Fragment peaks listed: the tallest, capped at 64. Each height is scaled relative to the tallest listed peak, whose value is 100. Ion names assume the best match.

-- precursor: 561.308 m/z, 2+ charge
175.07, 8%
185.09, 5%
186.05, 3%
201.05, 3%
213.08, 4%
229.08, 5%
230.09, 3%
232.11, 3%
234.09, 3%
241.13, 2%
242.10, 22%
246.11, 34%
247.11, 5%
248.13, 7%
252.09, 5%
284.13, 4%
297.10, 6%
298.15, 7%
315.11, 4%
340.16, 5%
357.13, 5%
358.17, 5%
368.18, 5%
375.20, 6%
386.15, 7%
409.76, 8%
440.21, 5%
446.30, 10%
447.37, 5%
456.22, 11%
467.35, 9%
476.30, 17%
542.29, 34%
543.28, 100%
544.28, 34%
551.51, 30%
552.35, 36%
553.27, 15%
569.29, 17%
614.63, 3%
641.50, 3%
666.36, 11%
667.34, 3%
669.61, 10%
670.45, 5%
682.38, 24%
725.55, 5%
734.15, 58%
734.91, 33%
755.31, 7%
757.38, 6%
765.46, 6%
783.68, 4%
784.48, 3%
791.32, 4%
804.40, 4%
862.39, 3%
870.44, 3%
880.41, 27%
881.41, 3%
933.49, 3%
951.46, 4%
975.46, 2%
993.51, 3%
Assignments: y(1) = 185.09 | y(2) = 242.10 | y(3) = 357.13 | y(4) = 456.22 | y(5) = 569.29 | y(6) = 682.38 | y(7)(2+) = 409.76 | y(8) = 933.49 | y(8)(2+) = 467.35 | b(4) = 440.21 | b(6) = 666.36 | b(7) = 765.46 | b(8) = 880.41 | y(3)-17 = 340.16 | b(8)-18 = 862.39 | parent-18(2+) = 552.35 | b(6) 13C = 667.34 | b(8) 13C = 881.41
Proposed sequence: GMDK(+8)LIVDGR(+10)
Chance of being right: 99%
Mods: a heavy SILAC label on K4 and a heavy SILAC label on R10
Elemental formula: C34[13C]12H82N8[15N]6O15S
Monoisotopic mass: 1120.6029 Da
Backbone bonds with an ion: 8 of 9
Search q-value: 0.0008
Protein's organism: Homo sapiens
Neutral mass: 1120.601 Da
Order not shown by the fragments: G1-M2

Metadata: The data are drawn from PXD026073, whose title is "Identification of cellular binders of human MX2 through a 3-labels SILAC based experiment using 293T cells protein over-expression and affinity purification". Taxonomy: Homo sapiens. The sample: strain: 293T; material: cell lysate; extract: streptavidin affinity purification. The protease here was trypsin. Source instrument: LTQ Orbitrap Velos. Low-resolution MS/MS; allow 0.5 m/z on fragment masses.